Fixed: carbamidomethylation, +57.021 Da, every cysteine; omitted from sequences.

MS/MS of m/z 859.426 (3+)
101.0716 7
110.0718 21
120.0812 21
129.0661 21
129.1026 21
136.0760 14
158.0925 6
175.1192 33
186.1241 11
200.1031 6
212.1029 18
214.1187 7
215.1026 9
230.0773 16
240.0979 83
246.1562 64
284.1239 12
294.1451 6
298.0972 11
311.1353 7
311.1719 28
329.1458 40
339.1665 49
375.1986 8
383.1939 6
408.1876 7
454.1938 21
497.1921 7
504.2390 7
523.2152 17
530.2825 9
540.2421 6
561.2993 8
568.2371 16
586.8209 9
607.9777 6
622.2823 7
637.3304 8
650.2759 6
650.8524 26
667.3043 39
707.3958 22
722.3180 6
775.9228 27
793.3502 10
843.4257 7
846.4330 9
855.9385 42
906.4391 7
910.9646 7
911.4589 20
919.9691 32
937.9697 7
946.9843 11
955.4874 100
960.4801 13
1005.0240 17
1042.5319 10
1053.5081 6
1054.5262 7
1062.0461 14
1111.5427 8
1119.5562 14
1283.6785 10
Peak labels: imm. Q (101.0716); imm. H (110.0718); y1-NH3 (158.0925); y1 (175.1192); int NV-CO (186.1241); int AQ (200.1031); a2 (212.1029); int NV (214.1187); int VD (215.1026); int DN (230.0773); b2 (240.0979); y2 (246.1562); int CH (298.0972); a3 (311.1719); int VDN (329.1458); b3 (339.1665); y3 (375.1986); b4 (454.1938); int AQCH (497.1921); y4 (504.2390); y9²⁺ (530.2825); a5 (540.2421); b5 (568.2371); y10²⁺ (586.8209); b6-NH3 (650.2759); y11²⁺ (650.8524); b6 (667.3043); y12²⁺ (707.3958); y13²⁺ (775.9228); y7-NH3 (843.4257); y14²⁺ (855.9385); y15-H2O²⁺ (910.9646); y15-NH3²⁺ (911.4589); y15²⁺ (919.9691); y16²⁺ (955.4874); y17²⁺ (1005.0240); y9-NH3 (1042.5319); y18²⁺ (1062.0461); y19²⁺ (1119.5562); y11-NH3 (1283.6785)
Assignment: (pyro)-QQVDNVAQCHIQLAQSLREEAR
How sure: 99%
Taxon: Homo sapiens

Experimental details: Organism(s): Homo sapiens. Experimental condition: material: peripheral blood mononuclear cells; treatment: inflammatory stimulation plus dexamethasone; extract: nuclear proteins; method: Q Exactive LC-MS/MS. The proteins were cleaved with trypsin. Spectra were acquired by HCD fragmentation.